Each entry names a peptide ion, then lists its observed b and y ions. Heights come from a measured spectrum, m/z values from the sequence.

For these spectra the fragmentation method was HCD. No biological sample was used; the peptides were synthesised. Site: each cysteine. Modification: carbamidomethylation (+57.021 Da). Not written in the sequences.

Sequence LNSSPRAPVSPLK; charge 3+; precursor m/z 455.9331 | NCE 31
147.113 276 y1
228.134 149 b2
260.197 53 y2
315.166 7 b3
320.705 8 y6++
357.250 269 y3
444.282 97 y4
482.801 276 y9++
526.317 136 y10++
569.833 880 y11++
610.343 9 b12++
626.854 999 y12++
640.403 43 y6
711.440 14 y7
1009.543 9 b10
1106.595 89 b11

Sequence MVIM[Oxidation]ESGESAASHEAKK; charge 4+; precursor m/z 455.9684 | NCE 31
147.113 308 y1
231.116 349 b2
275.208 59 y2
306.677 59 y5++
310.166 25 y9+++
344.200 241 b3
346.245 74 y3
350.193 143 y6++
385.711 328 y7++
421.230 275 y8++
464.746 999 y9++
475.287 99 y4
491.236 246 b4
529.267 104 y10++
530.919 51 y15+++
557.778 747 y11++
601.294 160 y12++
612.346 126 y5
620.278 146 b5
665.815 86 y13++
699.378 286 y6
739.333 88 y14++
764.332 24 b7
770.416 291 y7
841.453 86 y8
928.485 125 y9

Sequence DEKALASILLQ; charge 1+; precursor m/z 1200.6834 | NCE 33
147.076 150 y1
245.077 91 b2
260.160 194 y2
373.172 256 b3
373.245 61 y3
444.209 973 b4
486.329 26 y4
557.293 999 b5
628.330 839 b6
715.362 572 b7
828.446 679 b8
941.530 563 b9
956.614 35 y9
1054.614 246 b10
1085.656 36 y10

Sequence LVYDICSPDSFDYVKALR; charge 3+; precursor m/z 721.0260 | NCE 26
175.119 159 y1
213.160 787 b2
288.203 53 y2
359.240 79 y3
376.223 62 b3
487.335 53 y4
491.250 264 b4
549.801 88 y9++
586.404 43 y5
604.334 95 b5
607.314 47 y10++
655.841 576 y11++
699.357 763 y12++
749.467 73 y6
779.372 999 y13++
835.914 401 y14++
864.494 80 y7
893.427 380 y15++
974.959 733 y16++
1024.493 71 y17++
1310.674 149 y11
1397.706 61 y12

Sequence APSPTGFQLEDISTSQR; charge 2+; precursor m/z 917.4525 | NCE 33
169.097 300 b2
175.119 143 y1
256.129 320 b3
303.178 53 y2
353.182 54 b4
390.210 142 y3
454.230 69 b5
491.257 154 y4
511.251 44 b6
578.289 480 y5
588.796 8 y10++
658.320 95 b7
662.331 8 y11++
690.841 7 y12++
691.373 610 y6
741.365 36 y13++
786.378 65 b8
789.892 999 y14++
806.400 489 y7
833.408 144 y15++
881.934 228 y16++
899.462 45 b9
935.443 704 y8
1028.505 10 b10
1048.527 759 y9
1143.532 40 b11
1176.585 538 y10
1256.616 13 b12
1323.654 271 y11
1380.675 474 y12
1481.723 208 y13
1578.776 235 y14
1665.808 170 y15

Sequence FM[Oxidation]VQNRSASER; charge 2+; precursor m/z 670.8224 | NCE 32
175.119 999 y1
295.111 313 b2
304.162 64 y2
391.194 97 y3
394.180 99 b3
410.207 42 y7++
462.231 114 y4
522.238 79 b4
523.771 248 y9++
549.263 314 y5
947.465 59 y8
950.451 46 b8
1166.526 220 b10